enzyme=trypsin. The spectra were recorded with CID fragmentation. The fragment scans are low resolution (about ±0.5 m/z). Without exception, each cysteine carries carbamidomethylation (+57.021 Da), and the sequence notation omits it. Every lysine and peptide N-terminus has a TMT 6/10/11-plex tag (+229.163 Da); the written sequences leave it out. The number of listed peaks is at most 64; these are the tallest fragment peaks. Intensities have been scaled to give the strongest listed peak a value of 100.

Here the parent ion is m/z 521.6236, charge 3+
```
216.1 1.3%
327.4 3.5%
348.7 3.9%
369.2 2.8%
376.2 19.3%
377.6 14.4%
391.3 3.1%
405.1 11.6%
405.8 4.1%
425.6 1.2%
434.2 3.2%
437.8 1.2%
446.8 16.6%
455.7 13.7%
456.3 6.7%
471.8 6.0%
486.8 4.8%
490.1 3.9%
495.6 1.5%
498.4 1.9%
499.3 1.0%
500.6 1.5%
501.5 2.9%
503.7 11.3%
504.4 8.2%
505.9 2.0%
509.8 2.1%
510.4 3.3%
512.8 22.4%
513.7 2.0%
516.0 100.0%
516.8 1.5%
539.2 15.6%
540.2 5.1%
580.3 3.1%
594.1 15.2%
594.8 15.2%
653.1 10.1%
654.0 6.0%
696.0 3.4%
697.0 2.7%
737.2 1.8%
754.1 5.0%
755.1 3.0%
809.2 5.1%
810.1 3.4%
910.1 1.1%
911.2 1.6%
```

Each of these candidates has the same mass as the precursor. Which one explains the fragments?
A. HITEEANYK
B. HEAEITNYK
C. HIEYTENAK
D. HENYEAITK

B, HEAEITNYK. Looking at matched b and y ions, we get 8 for A, 16 for B, 3 for C and 3 for D.

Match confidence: 0.98
Fragment assignments:
b7(2+): 512.8
y1: 376.2
b6-H2O(2+): 446.8
y2: 539.2
b8(2+): 594.1
y4(2+): 377.6
b6(2+): 455.7
b5(2+): 405.1
b7-H2O(2+): 503.7
y3: 653.1
b5: 809.2
y2+i: 540.2
y4: 754.1
b4(2+): 348.7
b5+i: 810.1
b4: 696.0
y5(2+): 434.2
y4+i: 755.1